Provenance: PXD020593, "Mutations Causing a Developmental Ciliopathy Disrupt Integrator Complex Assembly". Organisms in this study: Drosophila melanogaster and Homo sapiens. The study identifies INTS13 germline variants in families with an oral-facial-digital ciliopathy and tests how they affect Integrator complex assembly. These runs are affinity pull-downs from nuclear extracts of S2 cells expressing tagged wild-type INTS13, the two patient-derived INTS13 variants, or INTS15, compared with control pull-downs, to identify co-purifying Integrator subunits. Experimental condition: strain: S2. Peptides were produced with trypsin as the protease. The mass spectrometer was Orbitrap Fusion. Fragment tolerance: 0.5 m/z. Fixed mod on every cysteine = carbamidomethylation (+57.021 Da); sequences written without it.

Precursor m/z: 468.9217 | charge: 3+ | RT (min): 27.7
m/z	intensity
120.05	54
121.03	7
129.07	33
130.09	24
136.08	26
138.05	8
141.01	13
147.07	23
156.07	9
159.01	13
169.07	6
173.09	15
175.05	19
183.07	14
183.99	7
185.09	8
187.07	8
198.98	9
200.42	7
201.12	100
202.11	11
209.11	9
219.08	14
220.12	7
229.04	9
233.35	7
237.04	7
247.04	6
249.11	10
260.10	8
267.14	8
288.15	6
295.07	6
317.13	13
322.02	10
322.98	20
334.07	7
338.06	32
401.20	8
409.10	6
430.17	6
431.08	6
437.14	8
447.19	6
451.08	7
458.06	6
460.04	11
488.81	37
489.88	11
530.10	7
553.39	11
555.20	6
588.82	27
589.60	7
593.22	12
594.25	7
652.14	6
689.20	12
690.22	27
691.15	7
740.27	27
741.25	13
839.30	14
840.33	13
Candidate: DLAEHVFYLGLK
Confidence in the match: 99%
Next best: nothing close
Matched intensity: 47%
Backbone bonds with an ion: 10 of 11
Residues the ladder does not order: D1-L2
Labelled peaks: y1 +K 147.07, y2 +L 260.10, y3 +G 317.13, y3^2+ 159.01, y4 +L 430.17, y5 +Y 593.22, y6 +F 740.27, y7 +V 839.30, y8^2+ +H 488.81, y9^2+ +E 553.39, y10^2+ +A 588.82, b2 +DL 229.04, y1-H2O 129.07, a2 201.12, F immonium 120.05, Y immonium 136.08, y6 iso1 741.25